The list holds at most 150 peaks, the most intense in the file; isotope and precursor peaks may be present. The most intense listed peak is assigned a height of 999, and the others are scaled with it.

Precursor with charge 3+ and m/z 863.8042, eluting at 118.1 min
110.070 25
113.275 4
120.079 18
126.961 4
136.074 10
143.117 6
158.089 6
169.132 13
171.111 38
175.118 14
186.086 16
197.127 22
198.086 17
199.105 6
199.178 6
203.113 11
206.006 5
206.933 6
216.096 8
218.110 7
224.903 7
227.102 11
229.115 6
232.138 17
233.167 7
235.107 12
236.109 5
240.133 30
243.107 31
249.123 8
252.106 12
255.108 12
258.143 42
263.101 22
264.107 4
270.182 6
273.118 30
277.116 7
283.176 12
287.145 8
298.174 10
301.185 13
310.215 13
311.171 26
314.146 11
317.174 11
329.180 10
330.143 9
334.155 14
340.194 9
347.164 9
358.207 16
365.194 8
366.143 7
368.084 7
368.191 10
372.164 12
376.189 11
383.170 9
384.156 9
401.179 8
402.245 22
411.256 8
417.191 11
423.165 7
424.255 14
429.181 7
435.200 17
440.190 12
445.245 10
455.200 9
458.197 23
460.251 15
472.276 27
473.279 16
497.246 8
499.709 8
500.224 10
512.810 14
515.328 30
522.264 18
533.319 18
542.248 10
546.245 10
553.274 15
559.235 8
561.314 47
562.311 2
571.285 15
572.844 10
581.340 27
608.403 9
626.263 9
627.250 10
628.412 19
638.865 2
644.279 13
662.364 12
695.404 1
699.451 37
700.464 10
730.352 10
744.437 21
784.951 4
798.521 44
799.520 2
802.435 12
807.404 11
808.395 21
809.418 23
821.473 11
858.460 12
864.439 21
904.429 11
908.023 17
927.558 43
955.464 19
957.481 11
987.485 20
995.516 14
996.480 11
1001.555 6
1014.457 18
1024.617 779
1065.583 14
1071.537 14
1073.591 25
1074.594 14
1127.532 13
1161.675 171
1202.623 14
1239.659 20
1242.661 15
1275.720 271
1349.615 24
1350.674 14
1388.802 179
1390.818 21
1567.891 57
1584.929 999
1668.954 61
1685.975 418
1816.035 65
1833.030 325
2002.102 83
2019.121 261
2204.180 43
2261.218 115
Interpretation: IGSAGGQWFTPVINHPEVAILGIGR (confident, 99%)
Mods: none | Theoretical neutral mass: 2588.3863 Da | Bonds covered: 21 of 24 | Precursor neutral mass: 2588.391 Da | Termini: one end was not made by the enzyme | Order not shown by the fragments: I1-G2, G6-Q7, G22-I23
Explained peaks: Imm-H at 110.070, Imm-F at 120.079, a2 at 143.117, y1-NH3 at 158.089, internal PV-CO at 169.132, b2 at 171.111, y1 at 175.118, internal GQ at 186.086, internal PV at 197.127, internal GSA-H2O at 198.086, internal TP at 199.105, internal GSA at 216.096, internal PE at 227.102, y2 at 232.138, b3-H2O at 240.133, internal GGQ at 243.107, internal FT at 249.123, b3 at 258.143, internal GSAG at 273.118, internal TPV at 298.174, a4 at 301.185, internal PVI at 310.215, b4-H2O at 311.171, internal AGGQ at 314.146, b4 at 329.180, internal WF at 334.155, internal INH at 365.194, b5-H2O at 368.191, internal GQW at 372.164, y4 at 402.245, internal TPVI at 411.256, internal WFT-H2O at 417.191, internal PVIN at 424.255, internal WFT at 435.200, internal FTPV at 445.245, y10^2+ at 512.810, y5 at 515.328, b7-H2O at 553.274, internal PVINH at 561.314, b7 at 571.285, y11^2+ at 581.340, y6 at 628.412, y7 at 699.451, y14^2+ at 744.437, y8 at 798.521, y8 M+1 at 799.520, b9 at 904.429, y17-H2O^2+ at 908.023, y9 at 927.558, y18-NH3^2+ at 1001.555, y10 at 1024.617, y19-NH3^2+ at 1065.583, y11 at 1161.675, y12 at 1275.720, y13 at 1388.802, y15-NH3 at 1567.891, y15 at 1584.929, y16-NH3 at 1668.954, y16 at 1685.975, y17-NH3 at 1816.035, y17 at 1833.030, y18-NH3 at 2002.102, y18 at 2019.121, y20 at 2204.180, y21 at 2261.218

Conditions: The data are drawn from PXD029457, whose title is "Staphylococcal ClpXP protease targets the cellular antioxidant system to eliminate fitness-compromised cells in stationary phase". The sample under study is from Staphylococcus aureus. Proteins were subjected to digestion with trypsin. MS used: Orbitrap Fusion Lumos.